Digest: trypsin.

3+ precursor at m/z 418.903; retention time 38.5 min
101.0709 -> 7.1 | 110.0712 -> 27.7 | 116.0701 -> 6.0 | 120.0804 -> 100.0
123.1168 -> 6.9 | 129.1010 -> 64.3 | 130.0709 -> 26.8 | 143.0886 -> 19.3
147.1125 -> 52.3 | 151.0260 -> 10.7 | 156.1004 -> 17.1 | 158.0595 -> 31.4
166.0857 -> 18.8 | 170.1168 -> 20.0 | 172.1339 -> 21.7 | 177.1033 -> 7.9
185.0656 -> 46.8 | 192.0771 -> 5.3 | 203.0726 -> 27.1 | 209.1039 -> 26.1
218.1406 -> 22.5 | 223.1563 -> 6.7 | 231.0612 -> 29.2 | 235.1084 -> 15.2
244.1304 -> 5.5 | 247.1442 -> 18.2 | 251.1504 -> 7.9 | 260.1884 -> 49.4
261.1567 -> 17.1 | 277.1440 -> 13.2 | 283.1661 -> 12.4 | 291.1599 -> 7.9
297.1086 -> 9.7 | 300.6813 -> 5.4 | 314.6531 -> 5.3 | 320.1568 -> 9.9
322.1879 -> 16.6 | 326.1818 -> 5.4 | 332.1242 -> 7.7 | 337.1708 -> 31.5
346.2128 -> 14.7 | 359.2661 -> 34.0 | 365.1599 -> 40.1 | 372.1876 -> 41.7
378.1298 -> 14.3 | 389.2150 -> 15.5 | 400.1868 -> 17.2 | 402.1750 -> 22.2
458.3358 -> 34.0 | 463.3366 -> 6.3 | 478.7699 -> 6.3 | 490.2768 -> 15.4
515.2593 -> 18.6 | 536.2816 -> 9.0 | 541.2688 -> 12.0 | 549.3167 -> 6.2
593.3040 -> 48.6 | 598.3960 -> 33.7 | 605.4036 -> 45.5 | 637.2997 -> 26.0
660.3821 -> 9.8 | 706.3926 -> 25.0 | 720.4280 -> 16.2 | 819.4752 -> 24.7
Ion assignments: [(147.1125, "y1 +K"), (261.1567, "y2 +N"), (389.2150, "y3 +Q"), (536.2816, "y4 +F"), (593.3040, "y5 +G"), (706.3926, "y6 +L"), (819.4752, "y7 +L"), (478.7699, "y8^2 +H"), (549.3167, "b5"), (129.1010, "y1-H2O"), (244.1304, "y2-NH3"), (372.1876, "y3-NH3"), (322.1879, "internal-LAH"), (101.0709, "Q immonium"), (110.0712, "H immonium"), (120.0804, "F immonium")]
Matches:
1. NLAHLLGFQNK (prob. 99%)
Modified residues: none; Calculated monoisotopic mass: 1253.6881 Da; Observed mass: 1253.687 Da; Residues the ladder does not order: N1-A3